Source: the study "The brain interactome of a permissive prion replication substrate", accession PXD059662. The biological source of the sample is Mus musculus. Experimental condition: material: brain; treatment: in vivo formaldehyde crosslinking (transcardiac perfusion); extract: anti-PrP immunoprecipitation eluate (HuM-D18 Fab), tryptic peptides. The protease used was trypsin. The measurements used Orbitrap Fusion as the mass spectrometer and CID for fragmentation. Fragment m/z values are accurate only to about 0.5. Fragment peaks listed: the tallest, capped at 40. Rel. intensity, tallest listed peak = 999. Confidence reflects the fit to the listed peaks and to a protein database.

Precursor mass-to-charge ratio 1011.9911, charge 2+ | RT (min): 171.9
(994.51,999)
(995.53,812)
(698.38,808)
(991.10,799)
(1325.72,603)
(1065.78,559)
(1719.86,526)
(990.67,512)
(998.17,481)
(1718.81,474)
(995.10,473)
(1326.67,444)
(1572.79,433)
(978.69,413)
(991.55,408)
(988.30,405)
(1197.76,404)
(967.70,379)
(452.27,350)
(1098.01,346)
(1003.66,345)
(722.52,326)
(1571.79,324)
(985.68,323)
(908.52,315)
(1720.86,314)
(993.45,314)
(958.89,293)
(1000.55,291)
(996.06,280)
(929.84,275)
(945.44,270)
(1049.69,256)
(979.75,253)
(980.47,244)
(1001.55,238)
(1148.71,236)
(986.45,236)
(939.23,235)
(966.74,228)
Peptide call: (+304.21)-FMDEFFEQVEEIR, 90%
Elemental formula: C85[13C]7H135N20[15N]O28S; Share of listed intensity explained: 17%; Backbone bonds with an ion: 3 of 12; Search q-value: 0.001; Order not fixed by the main ion series: M2-D3, E4-F5, F6-R13
Identified fragments: y8 at 1049.69 | y10 at 1325.72 | y12 at 1571.79 | b1 at 452.27 | b3 at 698.38 | y10 iso1 at 1326.67